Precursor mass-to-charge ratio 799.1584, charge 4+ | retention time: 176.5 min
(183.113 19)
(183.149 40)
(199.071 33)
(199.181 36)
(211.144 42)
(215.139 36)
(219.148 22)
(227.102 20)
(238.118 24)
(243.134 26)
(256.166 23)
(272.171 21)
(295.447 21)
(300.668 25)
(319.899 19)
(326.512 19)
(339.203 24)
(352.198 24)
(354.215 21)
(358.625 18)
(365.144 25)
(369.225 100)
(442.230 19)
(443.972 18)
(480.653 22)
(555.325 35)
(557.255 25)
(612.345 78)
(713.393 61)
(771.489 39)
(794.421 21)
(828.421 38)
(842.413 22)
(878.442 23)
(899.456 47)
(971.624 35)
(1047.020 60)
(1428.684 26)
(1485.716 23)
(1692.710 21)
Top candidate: AAIELDLFSHMAEGPKDLATLAADTGSVPPR
Assignment confidence: 0.90
Lower-ranked matches: none
Elemental formula: C140H225N37O46S
Calculated mass: 3192.6125 Da
Precursor mass error: -2.5 ppm
Bond coverage: 10 of 30
Observed mass: 3192.604 Da
Residues the ladder does not order: A1-I3, E4-E13, P15-A22, S27-V28, P30-R31
Explained peaks: 369.23 -> y3 | 612.35 -> y6 | 713.39 -> y7 | 1047.02 -> b20-18(2+) | 899.46 -> y9 | 828.42 -> y8 | 215.14 -> internal TL | 555.33 -> y5 | 243.13 -> internal IE | 1428.68 -> b13 | 352.20 -> y3-17 | 256.17 -> b3 | 1485.72 -> b14 | 272.17 -> y2

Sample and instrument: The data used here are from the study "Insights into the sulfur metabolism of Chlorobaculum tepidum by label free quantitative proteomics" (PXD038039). Source organism: Chlorobaculum tepidum TLS. Experimental condition: material: whole cell lysate; time: 40 hours post incubation. Digestion: trypsin. The peptide ions were fragmented by HCD.